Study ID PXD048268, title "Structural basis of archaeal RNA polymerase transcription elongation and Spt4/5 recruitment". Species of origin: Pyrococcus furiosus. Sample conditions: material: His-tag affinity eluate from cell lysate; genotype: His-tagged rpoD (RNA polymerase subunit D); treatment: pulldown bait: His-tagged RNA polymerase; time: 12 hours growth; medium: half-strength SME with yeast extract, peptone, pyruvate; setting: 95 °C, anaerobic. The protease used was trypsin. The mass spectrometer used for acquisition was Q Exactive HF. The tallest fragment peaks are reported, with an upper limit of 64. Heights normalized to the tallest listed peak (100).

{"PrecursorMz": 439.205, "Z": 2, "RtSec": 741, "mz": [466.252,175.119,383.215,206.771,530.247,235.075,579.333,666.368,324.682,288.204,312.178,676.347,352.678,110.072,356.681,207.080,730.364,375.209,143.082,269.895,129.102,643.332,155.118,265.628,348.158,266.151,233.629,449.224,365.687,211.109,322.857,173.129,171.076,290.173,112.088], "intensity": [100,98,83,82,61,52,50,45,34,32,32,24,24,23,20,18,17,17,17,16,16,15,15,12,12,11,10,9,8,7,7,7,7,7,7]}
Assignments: 466.252 y4-CH4SO | 175.119 y1 | 383.215 y3 | 530.247 y4 | 235.075 b2 | 579.333 y5-CH4SO | 666.368 y6-CH4SO | 312.178 y2 | 110.072 H immonium | 356.681 y6-H2O^2 | 207.080 a2 | 730.364 y6 | 643.332 y5 | 265.628 y4^2 | 348.158 b3 | 233.629 y4-CH4SO^2 | 365.687 y6^2 | 171.076 b2-CH4SO | 112.088 R-NH3 immonium
Call: M(ox)SIM(ox)AHR
Estimated confidence: 0.99
Modifications: oxidation on M1 and oxidation on M4; Monoisotopic mass: 876.3946 Da; Backbone bonds with an ion: 6 of 6; Observed mass: 876.395 Da; Stretches of unproven order: none